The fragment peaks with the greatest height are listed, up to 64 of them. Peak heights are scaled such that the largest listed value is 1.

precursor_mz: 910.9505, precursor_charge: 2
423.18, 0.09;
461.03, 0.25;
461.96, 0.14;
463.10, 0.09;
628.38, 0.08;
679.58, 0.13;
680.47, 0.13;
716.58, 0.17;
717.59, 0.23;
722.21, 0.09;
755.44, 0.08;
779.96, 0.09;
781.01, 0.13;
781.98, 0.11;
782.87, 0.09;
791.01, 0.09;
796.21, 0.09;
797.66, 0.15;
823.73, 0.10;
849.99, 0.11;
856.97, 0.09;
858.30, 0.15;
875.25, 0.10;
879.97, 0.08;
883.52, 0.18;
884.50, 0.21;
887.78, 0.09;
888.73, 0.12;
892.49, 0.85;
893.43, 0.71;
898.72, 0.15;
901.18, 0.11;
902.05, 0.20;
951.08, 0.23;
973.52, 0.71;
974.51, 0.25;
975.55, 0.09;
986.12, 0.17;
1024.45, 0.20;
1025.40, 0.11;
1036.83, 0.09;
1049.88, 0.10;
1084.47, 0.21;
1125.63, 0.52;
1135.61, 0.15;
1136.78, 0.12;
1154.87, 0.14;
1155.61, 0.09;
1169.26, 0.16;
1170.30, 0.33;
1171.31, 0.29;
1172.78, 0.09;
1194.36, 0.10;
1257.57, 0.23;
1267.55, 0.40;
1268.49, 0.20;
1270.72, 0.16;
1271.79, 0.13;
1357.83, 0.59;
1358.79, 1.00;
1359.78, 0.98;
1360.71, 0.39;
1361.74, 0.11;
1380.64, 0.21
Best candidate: LLTILNEDM[Oxidation]DEETLR
Conf.: 0.60
Close rivals: anything else, probability 0.40
Peak identities: 423.18 is b4-H2O | 797.66 is b7 | 902.05 is prec-H2O^2 | 1024.45 is y8 | 1025.40 is y8+i | 1267.55 is y10 | 1268.49 is y10+i | 1380.64 is y11

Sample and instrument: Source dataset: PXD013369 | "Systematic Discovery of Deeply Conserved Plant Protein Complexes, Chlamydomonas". Biological source: Chlamydomonas reinhardtii. Recorded for this sample: run type: fraction series; strain: UTEX 2337 (cell wall-less); material: whole cells; extract: nuclear extract (CelLytic PN kit); method: size exclusion fractionation (BioSep-SEC-s4000), Orbitrap Fusion; fraction: 14. Digestion enzyme: trypsin. Low-resolution MS/MS; allow 0.5 m/z on fragment masses.